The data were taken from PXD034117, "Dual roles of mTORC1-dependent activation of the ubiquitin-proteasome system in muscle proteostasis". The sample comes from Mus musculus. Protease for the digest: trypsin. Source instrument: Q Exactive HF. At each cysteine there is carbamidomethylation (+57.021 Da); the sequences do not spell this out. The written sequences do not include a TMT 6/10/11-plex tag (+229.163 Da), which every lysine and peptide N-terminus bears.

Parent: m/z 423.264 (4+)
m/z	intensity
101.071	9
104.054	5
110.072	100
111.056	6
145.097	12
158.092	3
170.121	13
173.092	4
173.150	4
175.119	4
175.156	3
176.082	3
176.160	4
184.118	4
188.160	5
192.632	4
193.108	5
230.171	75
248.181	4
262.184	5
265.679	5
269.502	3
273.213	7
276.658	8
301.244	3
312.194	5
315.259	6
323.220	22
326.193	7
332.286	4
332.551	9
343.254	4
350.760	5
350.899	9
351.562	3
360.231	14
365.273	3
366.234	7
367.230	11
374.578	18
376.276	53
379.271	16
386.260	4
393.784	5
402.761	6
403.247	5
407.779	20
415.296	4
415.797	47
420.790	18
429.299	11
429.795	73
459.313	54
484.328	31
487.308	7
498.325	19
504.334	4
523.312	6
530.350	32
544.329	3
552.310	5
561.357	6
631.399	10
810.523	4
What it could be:
- IKGTHTAM(ox)K | 99%
Modified residues: oxidation on M8 | Intensity explained: 56% | Cleavages seen: 8 of 8 | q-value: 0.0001 | Protein's organism: Mus musculus
Ions assigned:
110.072	immonium H
230.171	intact tag
429.795	b4^2+
459.313	y2-CH4SO
376.276	y1
530.350	y3-CH4SO
498.325	b5^2+
420.790	b4-H2O^2+
379.271	b3^2+
631.399	y4-CH4SO
332.551	b5^3+
366.234	b6^3+
523.312	y2
315.259	a1
104.054	immonium M
350.760	b2^2+
343.254	b1